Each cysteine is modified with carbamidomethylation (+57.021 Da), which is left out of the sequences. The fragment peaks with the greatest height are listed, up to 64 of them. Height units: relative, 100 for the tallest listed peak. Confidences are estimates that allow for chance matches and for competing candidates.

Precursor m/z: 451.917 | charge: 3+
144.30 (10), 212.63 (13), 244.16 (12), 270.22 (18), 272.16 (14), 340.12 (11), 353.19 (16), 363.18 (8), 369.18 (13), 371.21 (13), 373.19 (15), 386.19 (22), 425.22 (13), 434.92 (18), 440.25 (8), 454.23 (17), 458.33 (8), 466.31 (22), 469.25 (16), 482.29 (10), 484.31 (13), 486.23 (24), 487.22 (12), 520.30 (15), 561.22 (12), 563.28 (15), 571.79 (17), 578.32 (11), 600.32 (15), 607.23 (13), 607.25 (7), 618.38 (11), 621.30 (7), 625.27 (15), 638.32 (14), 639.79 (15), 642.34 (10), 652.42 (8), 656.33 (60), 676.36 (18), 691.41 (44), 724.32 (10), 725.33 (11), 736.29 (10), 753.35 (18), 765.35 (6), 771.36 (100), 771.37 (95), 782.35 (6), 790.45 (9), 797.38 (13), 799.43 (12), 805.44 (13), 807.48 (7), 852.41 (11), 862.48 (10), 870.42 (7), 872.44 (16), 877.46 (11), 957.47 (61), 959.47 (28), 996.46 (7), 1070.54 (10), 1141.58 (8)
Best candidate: VIALSVDGLDSHK [very high, 99%]
Modified residues: none
Calculated monoisotopic mass: 1352.7300 Da
Explained intensity: 37%
Bond coverage: 8 of 12
From protein: Alkyl hydroperoxide reductase subunit AhpC (Peroxiredoxin) (SAMN05444388_102599, A0A1M5JLQ9)
Protein positions: 67-79
Taxon: Flavobacterium johnsoniae
Residues whose order the peaks leave open: V1-I2, G8-L9, S11-K13
Fragment assignments: int(DSH) (340.12), y3-H2O (353.19), y3 (371.21), y7++ (386.19), b5-H2O (466.31), b5 (484.31), y4 (486.23), y6-H2O (638.32), y6 (656.33), y7-H2O (753.35), y7 (771.37), y8-H2O (852.41), y8 (870.42), y9 (957.47), y10 (1070.54), y11 (1141.58)

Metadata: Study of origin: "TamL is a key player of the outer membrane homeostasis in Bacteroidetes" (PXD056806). The sample is from Flavobacterium johnsoniae. Recorded for this sample: medium: CYE medium. Protein digestion was performed with trypsin. Instrument for these spectra: timsTOF Pro.